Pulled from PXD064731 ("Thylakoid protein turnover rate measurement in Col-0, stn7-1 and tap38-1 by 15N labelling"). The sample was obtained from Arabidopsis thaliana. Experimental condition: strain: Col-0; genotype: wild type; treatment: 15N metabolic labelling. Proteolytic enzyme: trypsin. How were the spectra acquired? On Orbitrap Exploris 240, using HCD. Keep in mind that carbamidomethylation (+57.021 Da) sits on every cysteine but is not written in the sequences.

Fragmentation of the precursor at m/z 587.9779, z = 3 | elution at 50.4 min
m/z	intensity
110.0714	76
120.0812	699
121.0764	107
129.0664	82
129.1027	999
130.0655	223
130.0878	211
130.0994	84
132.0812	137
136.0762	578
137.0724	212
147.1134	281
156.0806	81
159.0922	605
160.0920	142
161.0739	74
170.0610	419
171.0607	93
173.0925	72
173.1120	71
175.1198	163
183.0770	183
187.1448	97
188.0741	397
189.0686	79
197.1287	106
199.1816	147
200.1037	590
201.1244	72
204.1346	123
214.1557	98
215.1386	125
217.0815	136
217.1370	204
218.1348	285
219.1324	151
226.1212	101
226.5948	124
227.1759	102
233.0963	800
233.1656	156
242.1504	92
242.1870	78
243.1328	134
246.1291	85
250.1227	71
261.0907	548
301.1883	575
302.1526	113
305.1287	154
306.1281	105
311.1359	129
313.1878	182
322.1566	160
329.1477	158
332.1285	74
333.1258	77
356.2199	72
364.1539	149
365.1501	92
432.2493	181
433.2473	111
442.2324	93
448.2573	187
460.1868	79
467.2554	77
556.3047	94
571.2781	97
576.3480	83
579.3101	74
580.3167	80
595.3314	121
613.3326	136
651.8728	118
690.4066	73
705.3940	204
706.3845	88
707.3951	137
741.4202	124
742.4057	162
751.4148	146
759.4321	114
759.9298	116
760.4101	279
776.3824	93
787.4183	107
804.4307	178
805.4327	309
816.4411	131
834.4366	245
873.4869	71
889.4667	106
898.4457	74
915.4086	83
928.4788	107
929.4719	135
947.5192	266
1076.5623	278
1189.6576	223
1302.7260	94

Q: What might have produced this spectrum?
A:
1. MEAQILELEEKFPGK	very high, 99%

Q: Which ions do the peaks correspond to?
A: 147.1134: y1 | 204.1346: y2 | 301.1883: y3 | 448.2573: y4 | 576.3480: y5 | 705.3940: y6 | 834.4366: y7 | 947.5192: y8 | 1076.5623: y9 | 1189.6576: y10 | 595.3314: y10++ | 1302.7260: y11 | 651.8728: y11++ | 751.4148: y13++ | 261.0907: b2 | 332.1285: b3 | 460.1868: b4 | 928.4788: b8 | 129.1027: y1-H2O | 130.0878: y1-NH3 | 707.3951: y12-NH3++ | 742.4057: y13-H2O++ | 233.0963: a2 | 302.1526: internal-FPG | 311.1359: internal-EAQ-H2O | 313.1878: internal-AQI | 329.1477: internal-EAQ | 356.2199: internal-ILE | 442.2324: internal-EAQI | 120.0812: imm. F

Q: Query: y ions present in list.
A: y1, y2, y3, y4, y5, y6, y7, y8, y9, y10, y11 and y13.

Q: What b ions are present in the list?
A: b2, b3, b4 and b8.

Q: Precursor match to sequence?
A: The computed m/z is 587.9746; the error is therefore +5.7 ppm.